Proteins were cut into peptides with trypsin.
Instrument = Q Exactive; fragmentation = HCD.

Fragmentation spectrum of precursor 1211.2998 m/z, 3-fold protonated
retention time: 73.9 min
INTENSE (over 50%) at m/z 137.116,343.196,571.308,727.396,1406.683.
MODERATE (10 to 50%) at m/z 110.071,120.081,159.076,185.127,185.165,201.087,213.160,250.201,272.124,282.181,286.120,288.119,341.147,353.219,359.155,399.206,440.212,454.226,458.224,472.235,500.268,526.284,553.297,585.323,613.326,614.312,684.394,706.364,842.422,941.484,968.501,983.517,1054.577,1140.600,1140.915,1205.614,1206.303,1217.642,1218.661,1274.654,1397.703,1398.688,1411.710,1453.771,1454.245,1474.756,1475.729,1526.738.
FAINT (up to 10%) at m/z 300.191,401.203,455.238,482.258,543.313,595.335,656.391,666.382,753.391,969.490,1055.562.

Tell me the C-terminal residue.
R, arginine.

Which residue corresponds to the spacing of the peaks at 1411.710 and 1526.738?
Here the gap is 115.028, a match for aspartate (D) with its residue mass of 115.027.

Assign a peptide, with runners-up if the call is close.
VLSAEALK(+8.01)PGMLLTGTVSSLEDHGYLVDIGVDGTR(+10.01)
ID confidence: almost certain, 99%

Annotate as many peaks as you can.
185.127 = y1+, 343.196 = y3+, 458.224 = y4+, 614.312 = y6+, 727.396 = y7+, 842.422 = y8+, 941.484 = y9+, 1054.577 = y10+, 1217.642 = y11+, 1274.654 = y12+, 1411.710 = y13+, 706.364 = y13++, 1526.738 = y14+, 1406.683 = y27++, 1474.756 = y28++, 213.160 = b2+, 300.191 = b3+, 500.268 = b5+, 571.308 = b6+, 684.394 = b7+, 440.212 = y4-H2O+, 1397.703 = y27-H2O++, 282.181 = b3-H2O+, 353.219 = b4-H2O+, 482.258 = b5-H2O+, 553.297 = b6-H2O+, 666.382 = b7-H2O+, 185.165 = a2+, 543.313 = a6+, 656.391 = a7+, 1205.614 = prec-NH3+++, 159.076 = internal-SA, 201.087 = internal-AE, 250.201 = internal-LK(+8.01), 272.124 = internal-AEA, 286.120 = internal-PGM, 288.119 = internal-SAE, 359.155 = internal-SAEA, 399.206 = internal-PGML, 401.203 = internal-LSAE, 110.071 = immonium H